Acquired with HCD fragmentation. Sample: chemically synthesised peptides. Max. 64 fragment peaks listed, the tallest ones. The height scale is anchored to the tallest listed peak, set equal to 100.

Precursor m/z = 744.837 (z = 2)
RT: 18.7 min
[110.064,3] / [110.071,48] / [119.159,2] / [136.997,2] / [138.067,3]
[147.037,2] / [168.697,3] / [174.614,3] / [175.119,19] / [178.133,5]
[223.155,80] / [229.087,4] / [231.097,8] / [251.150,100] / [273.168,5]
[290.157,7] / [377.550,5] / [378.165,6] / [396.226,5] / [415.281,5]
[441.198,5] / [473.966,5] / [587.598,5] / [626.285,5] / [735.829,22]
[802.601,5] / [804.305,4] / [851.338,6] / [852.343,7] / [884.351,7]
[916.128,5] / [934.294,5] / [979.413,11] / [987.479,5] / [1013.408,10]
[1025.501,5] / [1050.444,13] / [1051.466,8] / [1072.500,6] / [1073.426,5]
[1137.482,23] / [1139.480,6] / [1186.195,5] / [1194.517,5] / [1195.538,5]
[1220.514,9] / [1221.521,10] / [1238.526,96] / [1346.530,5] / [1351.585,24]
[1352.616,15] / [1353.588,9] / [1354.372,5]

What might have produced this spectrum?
{"HLTSAQC[Carbamidomethyl]C[Carbamidomethyl]LQDR": "very strong, 99%"}

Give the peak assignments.
110.071 is H immonium, 175.119 is y1, 223.155 is a2, 251.150 is b2, 735.829 is prec-18^2, 851.338 is y6, 852.343 is y6 isotope, 979.413 is y7, 1050.444 is y8, 1137.482 is y9, 1220.514 is y10-18, 1221.521 is y10-18 isotope, 1238.526 is y10, 1351.585 is y11